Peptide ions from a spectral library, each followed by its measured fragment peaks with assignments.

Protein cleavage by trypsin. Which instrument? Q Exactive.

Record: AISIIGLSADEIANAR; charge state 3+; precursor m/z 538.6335
157.133:0.57 (a2),
173.127:0.25 (IS-CO internal),
175.118:0.31 (y1),
185.127:0.28 (b2),
201.123:0.34 (IS internal),
216.112:0.10,
219.148:1.00,
233.163:0.46,
245.075:0.17 (DE internal),
246.155:0.11 (y2),
247.143:0.44,
254.148:0.20 (b3-H2O),
260.194:0.17,
261.158:0.13,
272.159:0.17 (b3),
344.143:0.35,
353.215:0.14,
360.196:0.23 (y3),
367.231:0.25 (b4-H2O),
385.242:0.12 (b4),
424.253:0.10,
431.234:0.99 (y4),
457.225:0.32,
486.361:0.15,
488.317:0.16,
544.318:0.44 (y5),
559.314:0.11,
570.308:0.19,
601.396:0.21,
673.358:0.26 (y6),
702.445:0.16,
716.418:0.41,
788.383:0.33 (y7),
817.474:0.48,
829.497:0.64,
859.431:0.16 (y8),
946.445:0.27 (y9),
964.553:0.18,
976.562:0.22,
1116.550:0.15 (y11)
Posterior probability: 99%